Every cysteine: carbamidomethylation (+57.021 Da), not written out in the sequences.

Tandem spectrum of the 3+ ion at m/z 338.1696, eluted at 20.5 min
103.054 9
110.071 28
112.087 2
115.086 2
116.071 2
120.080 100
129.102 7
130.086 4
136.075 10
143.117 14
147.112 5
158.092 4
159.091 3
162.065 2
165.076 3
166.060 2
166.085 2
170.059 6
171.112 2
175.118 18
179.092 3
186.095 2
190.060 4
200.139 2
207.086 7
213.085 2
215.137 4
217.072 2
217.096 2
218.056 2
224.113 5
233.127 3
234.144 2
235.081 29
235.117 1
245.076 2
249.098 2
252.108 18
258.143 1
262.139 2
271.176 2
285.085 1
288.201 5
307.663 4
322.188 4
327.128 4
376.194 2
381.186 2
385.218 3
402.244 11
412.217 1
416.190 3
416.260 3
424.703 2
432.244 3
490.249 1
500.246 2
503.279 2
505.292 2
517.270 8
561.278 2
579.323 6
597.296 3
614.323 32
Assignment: FNHPDNIR
P(correct): 0.99
Other possibilities: n/a
Mods: none | Molecular formula: C44H65N15O13 | Error: -1.6 ppm | Matched intensity: 60% | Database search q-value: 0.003
Peak labels: y1 (175.118); y2 (288.201); y3 (402.244); y4 (517.270); y5 (614.323); y5++ (307.663); y6++ (376.194); y1-NH3 (158.092); y2-NH3 (271.176); y3-NH3 (385.218); y4-NH3 (500.246); y5-NH3 (597.296); y7-NH3++ (424.703); int(PD) (213.085); int(NH-CO) (224.113); int(HP) (235.117); int(NH) (252.108); int(PDN) (327.128); imm H (110.071); imm R-NH3 (112.087); imm F (120.080)

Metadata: Proteins were cut into peptides with trypsin. Setup: Q Exactive, HCD.